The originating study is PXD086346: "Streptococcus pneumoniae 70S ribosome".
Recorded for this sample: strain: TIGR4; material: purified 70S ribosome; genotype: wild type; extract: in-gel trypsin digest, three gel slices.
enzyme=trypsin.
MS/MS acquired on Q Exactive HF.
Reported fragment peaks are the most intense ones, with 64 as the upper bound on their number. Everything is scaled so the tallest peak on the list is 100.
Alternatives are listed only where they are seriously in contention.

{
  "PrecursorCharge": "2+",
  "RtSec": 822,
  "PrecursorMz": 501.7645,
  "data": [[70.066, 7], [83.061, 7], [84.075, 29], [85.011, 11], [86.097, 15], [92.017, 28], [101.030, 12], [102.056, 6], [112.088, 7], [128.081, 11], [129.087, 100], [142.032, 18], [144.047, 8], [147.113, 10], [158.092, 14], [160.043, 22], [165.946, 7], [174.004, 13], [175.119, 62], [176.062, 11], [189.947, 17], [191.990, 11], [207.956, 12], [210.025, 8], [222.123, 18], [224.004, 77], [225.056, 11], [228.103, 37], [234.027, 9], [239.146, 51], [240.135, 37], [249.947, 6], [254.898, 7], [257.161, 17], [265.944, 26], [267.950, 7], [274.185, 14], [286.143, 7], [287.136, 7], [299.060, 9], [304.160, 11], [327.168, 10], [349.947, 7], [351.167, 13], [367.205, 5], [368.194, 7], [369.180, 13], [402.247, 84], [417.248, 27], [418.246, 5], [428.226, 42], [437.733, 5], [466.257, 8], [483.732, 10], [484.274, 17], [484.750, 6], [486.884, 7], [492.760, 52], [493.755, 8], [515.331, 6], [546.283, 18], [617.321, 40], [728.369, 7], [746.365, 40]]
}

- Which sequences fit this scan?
  QKEAELER, secure

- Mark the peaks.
  y1+ at 175.119 | parent-H2O++ at 492.760 | b2-H2O+ at 239.146 | y6+ at 746.365 | y5+ at 617.321 | b2-NH3+ at 240.135 | y3+ at 417.248 | y4+ at 546.283 | b2+ at 257.161 | imm. L/I at 86.097 | y1-NH3+ at 158.092 | b3-NH3+ at 369.180 | y2+ at 304.160 | y6-H2O+ at 728.369 | imm. R-NH3 at 112.088 | y2-NH3+ at 287.136 | b3-H2O+ at 368.194 | imm. E at 102.056 | y7++ at 437.733

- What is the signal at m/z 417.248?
  m/z 417.248 is labelled y3+, which refers to the last 3 residues (LER), charge 1+.